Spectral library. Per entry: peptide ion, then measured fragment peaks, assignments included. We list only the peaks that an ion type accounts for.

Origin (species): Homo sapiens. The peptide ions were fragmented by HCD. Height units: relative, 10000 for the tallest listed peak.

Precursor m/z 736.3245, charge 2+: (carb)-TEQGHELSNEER
145.061 <872> = b1
167.093 <1072> = internal GH-CO
175.119 <4001> = y1
195.088 <813> = internal GH
215.139 <1108> = internal EL-CO
240.098 <606> = internal EQ-H2O
243.134 <616> = internal EL
256.093 <2278> = b2-H2O
258.108 <664> = internal EQ
267.109 <1177> = internal HE
274.103 <669> = b2
287.135 <712> = y2-NH3
304.162 <4729> = y2
324.130 <745> = internal GHE
416.179 <682> = y3-NH3
433.205 <695> = y3
459.183 <779> = b4
507.236 <3359> = y8²⁺
535.745 <1808> = y9²⁺
547.246 <1254> = y4
568.250 <718> = a5
590.771 <1188> = y10-H2O²⁺
591.263 <2842> = y10-NH3²⁺
596.242 <1109> = b5
599.776 <1259> = y10²⁺
634.279 <5195> = y5
655.292 <1299> = y11-H2O²⁺
664.300 <1043> = y11²⁺
725.283 <1055> = b6
727.811 <1677> = parent-NH3²⁺
747.364 <7295> = y6
858.399 <921> = y7-H2O
876.406 <10000> = y7
1013.465 <3682> = y8
1070.486 <7695> = y9
1181.528 <1057> = y10-NH3
1198.546 <1677> = y10
Certainty: 99%

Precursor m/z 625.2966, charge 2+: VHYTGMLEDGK
129.102 <2888> = y1-H2O
130.086 <1478> = y1-NH3
136.076 <1115> = Y immonium
147.113 <2502> = y1
186.123 <505> = y2-H2O
204.134 <2791> = y2
209.140 <3779> = a2
237.134 <10000> = b2
290.116 <734> = internal TGM
319.161 <2413> = y3
322.140 <745> = internal YTG
358.161 <443> = internal LED
400.197 <1591> = b3
430.192 <732> = y4-H2O
448.202 <1578> = y4
561.286 <1681> = y5
575.762 <1075> = y10²⁺
749.349 <1028> = y7
850.396 <1917> = y8
1013.460 <3259> = y9
Certainty: 99%